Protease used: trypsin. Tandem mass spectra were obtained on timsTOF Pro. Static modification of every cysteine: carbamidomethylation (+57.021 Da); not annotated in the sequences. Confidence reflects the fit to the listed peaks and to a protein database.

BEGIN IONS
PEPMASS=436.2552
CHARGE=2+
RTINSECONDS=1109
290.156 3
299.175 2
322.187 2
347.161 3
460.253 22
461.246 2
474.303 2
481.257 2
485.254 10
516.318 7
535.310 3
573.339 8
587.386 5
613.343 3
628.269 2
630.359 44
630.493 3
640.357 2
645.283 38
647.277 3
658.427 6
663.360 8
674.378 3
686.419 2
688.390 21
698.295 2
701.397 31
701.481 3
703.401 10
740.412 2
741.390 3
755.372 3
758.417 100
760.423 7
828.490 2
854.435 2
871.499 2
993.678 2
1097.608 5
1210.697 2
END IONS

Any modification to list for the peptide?
No, there is none to report.

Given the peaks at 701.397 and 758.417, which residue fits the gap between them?
Measured gap 57.020 versus residue mass 57.021: a match to glycine (G).

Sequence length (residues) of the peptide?
9 residues long.

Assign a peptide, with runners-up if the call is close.
LGAGLIDGR - 99%

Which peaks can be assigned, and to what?
b4: 299.18
y4: 460.25
y5: 573.34
y6: 630.36
y7: 701.40
y8-H2O: 740.41
y8-NH3: 741.39
y8: 758.42
precursor: 871.50

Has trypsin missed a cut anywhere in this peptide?
No missed sites.